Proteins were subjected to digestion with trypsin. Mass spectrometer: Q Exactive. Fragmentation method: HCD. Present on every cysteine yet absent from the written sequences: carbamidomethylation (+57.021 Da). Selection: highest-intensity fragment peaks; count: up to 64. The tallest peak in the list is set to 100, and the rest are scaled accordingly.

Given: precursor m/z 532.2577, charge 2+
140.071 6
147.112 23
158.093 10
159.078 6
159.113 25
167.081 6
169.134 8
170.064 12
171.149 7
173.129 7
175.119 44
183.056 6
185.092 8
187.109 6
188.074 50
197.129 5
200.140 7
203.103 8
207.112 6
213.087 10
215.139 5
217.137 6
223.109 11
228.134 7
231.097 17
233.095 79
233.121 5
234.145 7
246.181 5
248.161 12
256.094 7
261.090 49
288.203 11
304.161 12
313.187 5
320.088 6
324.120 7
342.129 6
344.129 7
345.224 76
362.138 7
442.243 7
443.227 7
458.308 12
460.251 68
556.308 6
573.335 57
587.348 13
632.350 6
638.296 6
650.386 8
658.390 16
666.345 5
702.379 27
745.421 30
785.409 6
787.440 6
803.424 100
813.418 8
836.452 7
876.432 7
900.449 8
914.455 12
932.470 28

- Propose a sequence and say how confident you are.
  METELDGLR (confidence 99%)

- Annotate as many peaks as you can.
  158.093: y1-NH3, 175.119: y1, 203.103: int ET-CO, 213.087: int ET-H2O, 231.097: int ET, 233.095: a2, 261.090: b2, 288.203: y2, 344.129: b3-H2O, 345.224: y3, 362.138: b3, 442.243: y4-H2O, 443.227: y4-NH3, 460.251: y4, 556.308: y5-NH3, 573.335: y5, 702.379: y6, 785.409: y7-H2O, 803.424: y7, 914.455: y8-H2O, 932.470: y8

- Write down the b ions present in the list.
  b2 and b3.